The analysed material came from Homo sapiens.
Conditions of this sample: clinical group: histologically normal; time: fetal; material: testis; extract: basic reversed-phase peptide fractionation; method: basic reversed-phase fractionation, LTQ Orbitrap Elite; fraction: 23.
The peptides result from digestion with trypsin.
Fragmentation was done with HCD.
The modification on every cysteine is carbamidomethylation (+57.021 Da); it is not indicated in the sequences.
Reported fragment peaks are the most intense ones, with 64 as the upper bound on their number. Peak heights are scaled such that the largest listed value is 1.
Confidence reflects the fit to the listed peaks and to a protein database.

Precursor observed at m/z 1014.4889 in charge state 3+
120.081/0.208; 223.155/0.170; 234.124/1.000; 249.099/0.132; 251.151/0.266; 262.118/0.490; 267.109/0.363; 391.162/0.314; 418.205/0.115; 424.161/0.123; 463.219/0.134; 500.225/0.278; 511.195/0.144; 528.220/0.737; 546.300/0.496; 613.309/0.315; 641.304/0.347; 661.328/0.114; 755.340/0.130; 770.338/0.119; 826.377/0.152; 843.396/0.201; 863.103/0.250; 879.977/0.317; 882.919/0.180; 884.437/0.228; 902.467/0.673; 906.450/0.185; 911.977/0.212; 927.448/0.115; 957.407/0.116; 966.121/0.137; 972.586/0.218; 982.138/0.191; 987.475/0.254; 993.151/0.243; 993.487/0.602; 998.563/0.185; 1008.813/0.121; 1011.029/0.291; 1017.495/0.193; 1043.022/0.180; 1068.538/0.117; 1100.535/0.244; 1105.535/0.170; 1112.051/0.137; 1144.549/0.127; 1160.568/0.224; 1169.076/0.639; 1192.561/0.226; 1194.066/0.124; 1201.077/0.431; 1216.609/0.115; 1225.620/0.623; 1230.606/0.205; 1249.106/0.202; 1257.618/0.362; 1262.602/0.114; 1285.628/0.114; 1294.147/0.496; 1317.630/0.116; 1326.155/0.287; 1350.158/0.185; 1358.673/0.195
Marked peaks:
546.300 → y4
661.328 → y5 +D
902.467 → y7 +LQ
1017.495 → y8 +D
911.977 → y14++
1043.022 → y16++ +FD
1100.535 → y17++ +D
1201.077 → y19++ +NS
1257.618 → y20++ +L
1326.155 → y21++ +H
884.437 → y21+++
927.448 → y22+++ +E
262.118 → b2 +NF
391.162 → b3 +E
528.220 → b4 +H
641.304 → b5 +L
755.340 → b6 +N
957.407 → b8 +SD
826.377 → b13++
882.919 → b14++ +L
879.977 → y14-CH4SO++
1011.029 → y16-CH4SO++
1068.538 → y17-CH4SO++
1169.076 → y19-CH4SO++
1192.561 → y19-NH3++
1225.620 → y20-CH4SO++
1249.106 → y20-NH3++
1294.147 → y21-CH4SO++
511.195 → b4-NH3
1317.630 → b21-H2O++
234.124 → a2
500.225 → a4
613.309 → a5
993.151 → p-CH4SO+++
1008.813 → p-NH3+++
223.155 → internal-HL-CO
249.099 → internal-EH-H2O
251.151 → internal-HL
267.109 → internal-EH
120.081 → imm. F
993.487 → p-CH4SO+++ M+1
Best candidate: NFEHLNSDFDRYLLLM[Oxidation]DLQDRNEK - 0.99
PTMs: oxidation on M16
Mass error: +3.3 ppm
Share of listed intensity explained: 77%
Precursor neutral mass: 3040.445 Da
Order taken from the database: N1-F2, F9-D10, R11-L13, L15-M16, L18-Q19, R21-K24